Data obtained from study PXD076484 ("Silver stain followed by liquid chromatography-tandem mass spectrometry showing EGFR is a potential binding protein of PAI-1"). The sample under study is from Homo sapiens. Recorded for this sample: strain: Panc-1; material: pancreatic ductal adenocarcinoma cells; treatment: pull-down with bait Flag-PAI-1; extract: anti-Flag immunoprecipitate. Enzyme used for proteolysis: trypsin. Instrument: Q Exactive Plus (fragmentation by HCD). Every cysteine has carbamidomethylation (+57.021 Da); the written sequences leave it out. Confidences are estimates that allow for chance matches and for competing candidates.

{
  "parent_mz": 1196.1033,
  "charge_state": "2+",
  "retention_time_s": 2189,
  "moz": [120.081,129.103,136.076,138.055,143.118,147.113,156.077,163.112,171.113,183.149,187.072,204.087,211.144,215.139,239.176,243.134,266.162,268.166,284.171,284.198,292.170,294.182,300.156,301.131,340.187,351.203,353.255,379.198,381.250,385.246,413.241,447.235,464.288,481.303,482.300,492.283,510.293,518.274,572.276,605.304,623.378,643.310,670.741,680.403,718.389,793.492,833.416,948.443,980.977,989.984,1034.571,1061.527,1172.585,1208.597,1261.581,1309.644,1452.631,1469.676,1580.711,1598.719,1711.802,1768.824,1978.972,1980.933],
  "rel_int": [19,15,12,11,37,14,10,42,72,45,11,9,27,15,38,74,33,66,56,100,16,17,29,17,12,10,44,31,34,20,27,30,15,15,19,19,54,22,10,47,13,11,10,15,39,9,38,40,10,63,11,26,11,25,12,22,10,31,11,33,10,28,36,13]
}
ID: GLLEPLGLECTFIDDISAYHK (firm)
Chemical formula: C108H167N25O34S
Mass error: +3.9 ppm
Backbone bonds with an ion: 19 of 20
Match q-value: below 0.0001
Neutral mass: 2390.192 Da
Residues the ladder does not order: G1-L2
Assignments:
- 120.081: immonium F
- 129.103: y1-H2O+
- 136.076: immonium Y
- 143.118: a2+
- 147.113: y1+
- 171.113: b2+
- 183.149: internal PL-CO
- 211.144: internal PL
- 215.139: internal LE-CO
- 243.134: internal LE
- 266.162: y2-H2O+
- 268.166: internal PLG
- 284.171: y2+
- 284.198: b3+
- 300.156: internal GLE
- 301.131: internal YH
- 340.187: internal LEP
- 381.250: internal PLGL
- 385.246: a4+
- 413.241: b4+
- 447.235: y3+
- 482.300: a5+
- 492.283: b5-H2O+
- 510.293: b5+
- 518.274: y4+
- 605.304: y5+
- 623.378: b6+
- 680.403: b7+
- 718.389: y6+
- 833.416: y7+
- 948.443: y8+
- 980.977: y17-H2O++
- 989.984: y17++
- 1061.527: y9+
- 1208.597: y10+
- 1309.644: y11+
- 1469.676: y12+
- 1580.711: y13-H2O+
- 1598.719: y13+
- 1711.802: y14+
- 1768.824: y15+
- 1978.972: y17+